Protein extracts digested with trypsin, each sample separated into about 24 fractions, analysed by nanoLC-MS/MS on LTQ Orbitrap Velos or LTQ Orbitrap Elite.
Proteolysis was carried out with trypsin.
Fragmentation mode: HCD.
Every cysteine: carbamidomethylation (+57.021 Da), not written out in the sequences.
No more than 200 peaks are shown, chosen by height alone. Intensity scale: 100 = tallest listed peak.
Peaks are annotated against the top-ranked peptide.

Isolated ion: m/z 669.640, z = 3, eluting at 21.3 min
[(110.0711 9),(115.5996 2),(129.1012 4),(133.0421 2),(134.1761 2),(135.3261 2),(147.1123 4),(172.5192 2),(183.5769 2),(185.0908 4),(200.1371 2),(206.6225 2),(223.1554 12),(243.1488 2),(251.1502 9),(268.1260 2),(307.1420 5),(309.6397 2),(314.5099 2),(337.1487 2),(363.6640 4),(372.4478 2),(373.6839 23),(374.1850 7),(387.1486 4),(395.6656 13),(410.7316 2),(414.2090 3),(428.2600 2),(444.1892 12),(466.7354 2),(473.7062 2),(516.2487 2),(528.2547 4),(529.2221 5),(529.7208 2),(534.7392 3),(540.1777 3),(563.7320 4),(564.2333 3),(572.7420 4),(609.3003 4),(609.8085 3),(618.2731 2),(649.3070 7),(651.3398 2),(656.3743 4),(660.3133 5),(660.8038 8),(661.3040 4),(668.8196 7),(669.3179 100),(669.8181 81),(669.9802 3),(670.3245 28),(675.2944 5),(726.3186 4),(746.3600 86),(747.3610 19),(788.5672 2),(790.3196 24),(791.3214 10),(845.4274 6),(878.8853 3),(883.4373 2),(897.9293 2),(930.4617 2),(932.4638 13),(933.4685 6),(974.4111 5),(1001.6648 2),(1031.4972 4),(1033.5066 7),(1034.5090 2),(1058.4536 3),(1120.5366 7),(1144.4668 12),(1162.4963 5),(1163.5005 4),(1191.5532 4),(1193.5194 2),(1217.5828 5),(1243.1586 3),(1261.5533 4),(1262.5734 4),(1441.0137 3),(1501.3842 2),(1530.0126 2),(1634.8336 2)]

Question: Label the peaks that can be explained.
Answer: 147.1123 y1, 649.3070 y5, 746.3600 y6, 373.6839 y6²⁺, 845.4274 y7, 932.4638 y8, 466.7354 y8²⁺, 1033.5066 y9, 1120.5366 y10, 1217.5828 y11, 609.3003 y11²⁺, 878.8853 y15²⁺, 251.1502 b2, 414.2090 b3, 528.2547 b4, 675.2944 b5, 790.3196 b6, 395.6656 b6²⁺, 444.1892 b7²⁺, 974.4111 b8, 1162.4963 b10, 1261.5533 b11, 129.1012 y1-H2O, 726.3186 b6-CH4SO, 387.1486 b6-NH3²⁺, 529.2221 b9-H2O²⁺, 1144.4668 b10-H2O, 572.7420 b10-H2O²⁺, 223.1554 a2, 185.0908 int(PS), 540.1777 int(YNM(ox)D), 110.0711 immonium H, 133.0421 immonium C(cam), 374.1850 y6²⁺ M+1, 529.7208 b9-H2O²⁺ M+1, 747.3610 y6 M+1, 791.3214 b6 M+1, 933.4685 y8 M+1, 1034.5090 y9 M+1, 1163.5005 b10 M+1

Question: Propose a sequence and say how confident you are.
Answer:
- HIYNM(ox)DPSTSVPCARDK - 0.99

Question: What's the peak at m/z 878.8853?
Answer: It is y15²⁺ at m/z 878.8853: the last 15 residues (YNMDPSTSVPCARDK), charge 2+.

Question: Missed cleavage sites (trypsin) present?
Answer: After R15; 1 in total.